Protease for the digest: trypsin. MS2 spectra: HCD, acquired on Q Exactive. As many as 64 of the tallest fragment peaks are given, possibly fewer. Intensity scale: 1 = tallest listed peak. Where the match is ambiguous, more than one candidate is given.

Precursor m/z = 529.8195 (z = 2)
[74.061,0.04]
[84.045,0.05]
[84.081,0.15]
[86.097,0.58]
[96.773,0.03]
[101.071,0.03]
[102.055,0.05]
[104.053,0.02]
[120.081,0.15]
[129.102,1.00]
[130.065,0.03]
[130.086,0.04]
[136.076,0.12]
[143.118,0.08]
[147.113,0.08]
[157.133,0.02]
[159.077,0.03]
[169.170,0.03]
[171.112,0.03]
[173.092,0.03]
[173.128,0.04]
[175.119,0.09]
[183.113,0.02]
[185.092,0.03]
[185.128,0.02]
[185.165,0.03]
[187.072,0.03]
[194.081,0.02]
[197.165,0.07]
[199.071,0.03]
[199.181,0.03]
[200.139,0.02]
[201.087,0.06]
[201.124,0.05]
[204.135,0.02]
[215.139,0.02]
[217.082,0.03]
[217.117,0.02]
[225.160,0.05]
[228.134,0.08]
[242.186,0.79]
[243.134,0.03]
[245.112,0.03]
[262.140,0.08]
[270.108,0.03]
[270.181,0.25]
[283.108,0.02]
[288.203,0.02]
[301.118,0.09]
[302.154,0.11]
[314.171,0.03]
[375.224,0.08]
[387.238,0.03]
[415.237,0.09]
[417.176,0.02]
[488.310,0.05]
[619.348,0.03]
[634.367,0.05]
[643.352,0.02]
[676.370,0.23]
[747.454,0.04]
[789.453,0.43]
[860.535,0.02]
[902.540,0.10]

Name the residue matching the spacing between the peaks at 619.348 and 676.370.
Taking the difference yields 57.022, in agreement with glycine (G), residue mass 57.021.

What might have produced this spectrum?
[Carbamidomethyl]-VLIGMLLDK, highly likely, 85%

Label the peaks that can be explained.
84.081 is imm(K-NH3); 86.097 is imm(L/I); 104.053 is imm(M); 129.102 is a1; 130.086 is y1-NH3; 143.118 is int IG-CO; 147.113 is y1; 171.112 is int IG; 242.186 is a2; 245.112 is y2-NH3; 262.140 is y2; 270.181 is b2; 302.154 is int IGM; 375.224 is y3; 415.237 is int LIGM; 488.310 is y4; 619.348 is y5; 676.370 is y6; 789.453 is y7; 902.540 is y8

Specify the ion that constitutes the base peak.
m/z 129.102 is assigned as a1, that is, the first residue (V), charge 1+, minus CO.

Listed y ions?
y1, y2, y3, y4, y5, y6, y7 and y8.